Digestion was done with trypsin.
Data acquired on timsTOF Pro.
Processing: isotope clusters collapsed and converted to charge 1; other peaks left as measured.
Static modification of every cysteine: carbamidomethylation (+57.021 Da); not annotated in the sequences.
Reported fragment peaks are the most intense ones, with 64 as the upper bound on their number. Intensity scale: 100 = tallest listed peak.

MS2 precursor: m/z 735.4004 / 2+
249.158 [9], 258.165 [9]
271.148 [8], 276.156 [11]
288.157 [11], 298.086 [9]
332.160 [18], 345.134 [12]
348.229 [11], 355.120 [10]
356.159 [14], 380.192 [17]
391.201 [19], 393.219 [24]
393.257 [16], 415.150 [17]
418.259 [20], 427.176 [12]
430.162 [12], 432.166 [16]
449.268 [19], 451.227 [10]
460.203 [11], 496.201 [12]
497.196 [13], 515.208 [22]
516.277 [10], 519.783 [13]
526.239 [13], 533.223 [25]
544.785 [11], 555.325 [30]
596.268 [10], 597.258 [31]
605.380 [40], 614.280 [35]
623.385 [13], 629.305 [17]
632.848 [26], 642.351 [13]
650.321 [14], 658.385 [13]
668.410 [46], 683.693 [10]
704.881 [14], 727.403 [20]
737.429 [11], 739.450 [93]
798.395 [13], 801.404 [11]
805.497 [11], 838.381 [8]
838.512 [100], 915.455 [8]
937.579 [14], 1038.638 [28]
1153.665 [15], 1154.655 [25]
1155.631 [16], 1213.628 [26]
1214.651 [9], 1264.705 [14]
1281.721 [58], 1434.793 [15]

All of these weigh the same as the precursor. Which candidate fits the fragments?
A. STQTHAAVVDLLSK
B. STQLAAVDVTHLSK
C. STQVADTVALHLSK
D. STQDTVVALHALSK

D
Per candidate, the matched b and y ions number 2 for A, 2 for B, 3 for C and 11 for D.

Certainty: high, 99%
Annotation: {"418.259": "y4", "555.325": "y5", "668.410": "y6", "739.450": "y7", "838.512": "y8", "937.579": "y9", "1038.638": "y10", "1153.665": "y11", "1281.721": "y12", "432.166": "b4", "533.223": "b5", "1264.705": "y12-NH3", "632.848": "y12-NH3²⁺", "415.150": "b4-NH3", "515.208": "b5-H2O", "614.280": "b6-H2O"}